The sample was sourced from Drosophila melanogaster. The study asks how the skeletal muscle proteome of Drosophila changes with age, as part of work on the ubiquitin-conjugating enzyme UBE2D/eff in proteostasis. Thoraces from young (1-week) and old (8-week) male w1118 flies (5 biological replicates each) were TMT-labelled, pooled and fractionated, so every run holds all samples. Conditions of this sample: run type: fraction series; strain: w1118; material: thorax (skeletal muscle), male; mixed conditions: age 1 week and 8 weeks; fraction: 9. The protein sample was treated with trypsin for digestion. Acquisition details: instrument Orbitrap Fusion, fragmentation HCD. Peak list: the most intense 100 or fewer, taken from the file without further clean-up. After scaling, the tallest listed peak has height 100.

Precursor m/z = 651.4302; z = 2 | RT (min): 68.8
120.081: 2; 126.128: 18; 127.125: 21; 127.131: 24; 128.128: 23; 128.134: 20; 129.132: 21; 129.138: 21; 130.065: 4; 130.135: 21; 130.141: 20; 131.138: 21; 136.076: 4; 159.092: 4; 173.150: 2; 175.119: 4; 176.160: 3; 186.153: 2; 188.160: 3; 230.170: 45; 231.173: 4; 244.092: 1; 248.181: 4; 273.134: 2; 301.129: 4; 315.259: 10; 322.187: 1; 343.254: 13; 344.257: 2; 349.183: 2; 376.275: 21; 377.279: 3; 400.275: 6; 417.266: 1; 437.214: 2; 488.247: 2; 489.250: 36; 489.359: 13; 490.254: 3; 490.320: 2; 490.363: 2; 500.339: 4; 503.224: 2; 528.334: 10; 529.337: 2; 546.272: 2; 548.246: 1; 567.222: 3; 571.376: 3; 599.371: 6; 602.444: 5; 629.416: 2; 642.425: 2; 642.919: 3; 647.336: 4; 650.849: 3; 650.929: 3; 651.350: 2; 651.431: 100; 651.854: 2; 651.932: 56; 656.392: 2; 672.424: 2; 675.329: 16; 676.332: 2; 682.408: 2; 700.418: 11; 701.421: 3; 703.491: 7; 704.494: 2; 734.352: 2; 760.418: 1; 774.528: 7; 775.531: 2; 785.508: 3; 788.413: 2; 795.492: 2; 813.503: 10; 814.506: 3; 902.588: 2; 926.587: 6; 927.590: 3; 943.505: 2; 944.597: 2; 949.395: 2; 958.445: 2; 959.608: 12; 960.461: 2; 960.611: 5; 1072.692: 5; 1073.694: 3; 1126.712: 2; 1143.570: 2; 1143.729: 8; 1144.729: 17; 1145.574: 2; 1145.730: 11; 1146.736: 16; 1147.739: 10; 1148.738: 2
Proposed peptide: (tmt)-LGQATILK(tmt) (0.99)
Modified residues: a TMT 6/10/11-plex tag on the N-terminus and a TMT 6/10/11-plex tag on K8
Molecular formula: C54[13C]8H110N12[15N]2O15
Theoretical neutral mass: 1300.8484 Da
Error: -2.0 ppm
Bonds covered: 7 of 7
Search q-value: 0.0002
Protein match: Proliferating cell nuclear antigen (PCNA, P17917)
Location: 6-13
Species: Drosophila melanogaster
Peaks accounted for:
y_1: 376.275
y_2: 489.359
y_3: 602.444
y_4: 703.491
y_5: 774.528
y_6: 902.588
y_7: 959.608
b_1: 343.254
b_2: 400.275
b_3: 528.334
b_4: 599.371
b_5: 700.418
b_6: 813.503
b_7: 926.587
b_5-H2O: 682.408
b_6-H2O: 795.492
a_1: 315.259
a_3: 500.339
a_4: 571.376
a_5: 672.424
a_6: 785.508
precursor-H2O 2+: 642.425
precursor-NH3 2+: 642.919
precursor 2+: 651.431
whole tag: 230.170
tag reporter: 126.128
tag reporter: 127.125
tag reporter: 127.131
tag reporter: 128.128
tag reporter: 128.134
tag reporter: 129.132
tag reporter: 129.138
tag reporter: 130.135
tag reporter: 130.141
tag reporter: 131.138
whole tag isotope: 231.173
b_1 isotope: 344.257
y_1 isotope: 377.279
y_2 isotope: 490.363
b_3 isotope: 529.337
precursor 2+ isotope: 651.932
b_5 isotope: 701.421
y_4 isotope: 704.494
y_5 isotope: 775.531
b_6 isotope: 814.506
b_7 isotope: 927.590
y_7 isotope: 960.611